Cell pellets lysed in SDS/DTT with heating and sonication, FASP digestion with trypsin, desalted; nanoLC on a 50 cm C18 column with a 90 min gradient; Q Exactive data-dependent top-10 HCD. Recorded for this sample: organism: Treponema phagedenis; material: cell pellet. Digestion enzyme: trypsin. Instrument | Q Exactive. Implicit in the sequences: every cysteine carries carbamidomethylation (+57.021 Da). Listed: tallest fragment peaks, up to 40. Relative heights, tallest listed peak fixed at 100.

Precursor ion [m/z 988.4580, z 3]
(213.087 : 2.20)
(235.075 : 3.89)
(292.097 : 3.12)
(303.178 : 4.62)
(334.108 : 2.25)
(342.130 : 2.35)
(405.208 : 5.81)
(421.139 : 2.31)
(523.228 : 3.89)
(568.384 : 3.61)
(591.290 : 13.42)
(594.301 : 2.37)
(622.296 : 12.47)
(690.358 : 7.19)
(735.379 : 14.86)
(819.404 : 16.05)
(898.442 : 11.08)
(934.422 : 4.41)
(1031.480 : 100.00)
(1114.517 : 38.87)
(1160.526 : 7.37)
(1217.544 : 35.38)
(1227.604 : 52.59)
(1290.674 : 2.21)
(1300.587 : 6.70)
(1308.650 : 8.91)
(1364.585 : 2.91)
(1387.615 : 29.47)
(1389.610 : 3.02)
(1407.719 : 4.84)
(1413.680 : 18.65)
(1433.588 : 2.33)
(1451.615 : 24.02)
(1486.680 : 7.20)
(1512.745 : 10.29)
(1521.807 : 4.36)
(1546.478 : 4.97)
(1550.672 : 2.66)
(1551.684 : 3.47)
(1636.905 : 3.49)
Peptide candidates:
1. GAEGAHVLYTDIWVSM[Oxidation]GEPDEVWTER 99%
Monoisotopic mass: 2962.3443 Da
Mass error: +2.6 ppm
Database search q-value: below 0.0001
Protein match: Ornithine carbamoyltransferase (argI, A0A0B7GUI7)
Precursor neutral mass: 2962.352 Da
Order taken from the database: G1-H6, T10-D11, T24-R26
Interpreted peaks: 213.087: int PD; 235.075: int SM[Oxidation]; 292.097: int SM[Oxidation]G; 334.108: int M[Oxidation]GE; 342.130: int EPD; 405.208: y3; 421.139: int SM[Oxidation]GE; 523.228: b6; 591.290: y4; 594.301: a7; 622.296: b7; 690.358: y5; 735.379: b8; 819.404: y6; 898.442: b9; 934.422: y7; 1031.480: y8; 1114.517: b11; 1160.526: y9; 1217.544: y10; 1227.604: b12; 1300.587: y11-CH4SO; 1364.585: y11; 1387.615: y12-CH4SO; 1413.680: b13; 1433.588: y12-H2O; 1451.615: y12; 1486.680: y13-CH4SO; 1512.745: b14; 1550.672: y13; 1551.684: y13 isotope